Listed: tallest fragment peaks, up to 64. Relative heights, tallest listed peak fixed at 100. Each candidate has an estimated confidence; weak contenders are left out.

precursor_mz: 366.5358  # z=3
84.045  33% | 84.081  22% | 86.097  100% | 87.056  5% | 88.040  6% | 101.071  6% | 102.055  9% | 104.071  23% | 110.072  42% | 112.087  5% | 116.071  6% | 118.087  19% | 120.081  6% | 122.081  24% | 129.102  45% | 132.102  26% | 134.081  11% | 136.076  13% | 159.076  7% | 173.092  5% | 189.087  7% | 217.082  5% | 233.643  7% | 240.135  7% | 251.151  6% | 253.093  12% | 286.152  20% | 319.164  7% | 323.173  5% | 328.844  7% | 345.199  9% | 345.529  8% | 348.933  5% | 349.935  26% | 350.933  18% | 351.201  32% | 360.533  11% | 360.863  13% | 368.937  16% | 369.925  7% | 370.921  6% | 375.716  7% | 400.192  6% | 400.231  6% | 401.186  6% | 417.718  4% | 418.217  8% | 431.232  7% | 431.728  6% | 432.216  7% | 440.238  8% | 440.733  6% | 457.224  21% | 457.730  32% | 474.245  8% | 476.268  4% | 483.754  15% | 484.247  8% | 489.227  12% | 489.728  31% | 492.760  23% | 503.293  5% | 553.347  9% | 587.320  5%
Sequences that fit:
1) HDKIQKESL (prob. 0.98)
Molecular formula: C47H80N14O16
Error: -1.9 ppm
Matched intensity: 37%
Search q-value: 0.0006
Residues whose order the peaks leave open: H1-D2, K3-Q5
Peak assignments:
  132.102 y1
  476.268 y4
  253.093 b2
  375.716 b6++
  440.238 b7++
  483.754 b8++
  431.232 b7-H2O++
  431.728 b7-NH3++
  360.533 precursor-H2O+++
  360.863 precursor-NH3+++
  84.045 immonium E-H2O
  84.081 immonium K-NH3
  86.097 immonium L/I
  88.040 immonium D
  101.071 immonium Q
  102.055 immonium E
  110.072 immonium H

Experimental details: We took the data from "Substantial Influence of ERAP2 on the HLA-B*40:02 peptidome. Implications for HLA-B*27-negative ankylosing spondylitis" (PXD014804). Source organism: Homo sapiens. Recorded for this sample: strain: HMy2.C1R transfected with HLA-B*40:02; material: B lymphoblastoid cells; extract: HLA class I-bound peptides (W6/32 immunoaffinity, acid elution). Take into account that no protease digestion was applied to these peptides. Spectra from Q Exactive, fragmentation method HCD.